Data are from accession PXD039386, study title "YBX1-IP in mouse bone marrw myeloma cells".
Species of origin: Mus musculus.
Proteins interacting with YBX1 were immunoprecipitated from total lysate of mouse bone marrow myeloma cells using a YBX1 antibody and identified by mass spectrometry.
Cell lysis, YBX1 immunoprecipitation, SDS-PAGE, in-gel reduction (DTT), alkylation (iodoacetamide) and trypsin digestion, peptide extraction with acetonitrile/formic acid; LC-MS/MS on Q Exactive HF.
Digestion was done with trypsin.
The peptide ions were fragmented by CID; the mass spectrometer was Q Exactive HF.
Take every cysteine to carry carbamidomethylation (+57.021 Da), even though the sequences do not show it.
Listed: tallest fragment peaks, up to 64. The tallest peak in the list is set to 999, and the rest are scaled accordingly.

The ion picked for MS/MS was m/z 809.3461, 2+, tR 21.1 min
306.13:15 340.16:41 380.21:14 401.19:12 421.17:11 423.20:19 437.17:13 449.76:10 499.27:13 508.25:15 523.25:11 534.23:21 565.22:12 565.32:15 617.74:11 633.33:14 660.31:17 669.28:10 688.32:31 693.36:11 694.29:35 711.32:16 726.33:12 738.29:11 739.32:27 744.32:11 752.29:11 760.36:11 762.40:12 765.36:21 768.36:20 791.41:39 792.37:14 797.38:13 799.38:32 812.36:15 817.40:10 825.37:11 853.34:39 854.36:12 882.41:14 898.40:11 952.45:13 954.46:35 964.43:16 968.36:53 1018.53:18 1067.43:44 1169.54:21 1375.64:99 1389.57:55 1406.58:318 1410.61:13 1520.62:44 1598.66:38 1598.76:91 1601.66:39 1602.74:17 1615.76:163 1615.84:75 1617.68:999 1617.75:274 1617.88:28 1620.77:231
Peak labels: y(4) (508.25), y(7) +DDD (853.34), y(8) +D (968.36), y(9) +V (1067.43), y(12) +PNQ (1406.58), y(13) +N (1520.62), b(4) (423.20), b(7) +QVD (765.36), y(12)-NH3 (1389.57), y(13)-NH3^2 (752.29), b(5)-NH3 (534.23), parent (1617.68)
First choice: PNPNQVDDDDEGFR
Posterior probability: 0.99
Modified residues: none | Formula: C66H96N20O28 | Matched intensity: 48% | Organism: Mus musculus | Cleavage: one end was not made by the enzyme